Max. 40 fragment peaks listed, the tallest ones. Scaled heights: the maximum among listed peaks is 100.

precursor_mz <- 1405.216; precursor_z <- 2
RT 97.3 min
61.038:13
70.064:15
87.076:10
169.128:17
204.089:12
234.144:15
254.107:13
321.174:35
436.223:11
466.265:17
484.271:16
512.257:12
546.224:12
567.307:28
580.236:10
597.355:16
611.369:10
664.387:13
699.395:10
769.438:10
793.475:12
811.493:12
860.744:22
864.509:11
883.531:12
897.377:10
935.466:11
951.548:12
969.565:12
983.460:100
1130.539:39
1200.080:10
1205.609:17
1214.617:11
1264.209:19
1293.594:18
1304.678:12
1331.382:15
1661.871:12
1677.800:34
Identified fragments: 983.46 is y9, 1130.54 is y10, 321.17 is y3, 1677.80 is y15, 1293.59 is y11, 597.36 is b6, 70.06 is immonium P, 234.14 is y2, 811.49 is b8, 1304.68 is b13, 1661.87 is b16-H2O, 951.55 is b10-H2O, 969.57 is b10, 793.48 is b8-H2O, 864.51 is b9-H2O
Ranking:
* LLSSPVTLASYGDVLYFPSYDTVSSK, probability 0.90
Modified residues: none | Formula: C130H197N27O42 | Monoisotopic mass: 2808.4109 Da | Matched intensity: 51% | Cleavages seen: 10 of 25 | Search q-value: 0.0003 | Precursor neutral mass: 2808.417 Da

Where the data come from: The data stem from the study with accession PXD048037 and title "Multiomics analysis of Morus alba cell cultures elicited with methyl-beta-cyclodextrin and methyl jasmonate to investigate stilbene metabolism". This sample is of Morus alba origin. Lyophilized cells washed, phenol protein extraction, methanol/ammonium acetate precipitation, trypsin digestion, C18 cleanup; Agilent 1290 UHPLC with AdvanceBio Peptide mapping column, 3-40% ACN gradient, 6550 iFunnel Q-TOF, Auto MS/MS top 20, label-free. Recorded for this sample: material: suspension culture cells; extract: total protein, phenol extraction, tryptic digest; treatment: control (unelicited); time: 72 h. Digestion was done with trypsin. Data were collected with CID fragmentation on 6550 iFunnel Q-TOF LC/MS.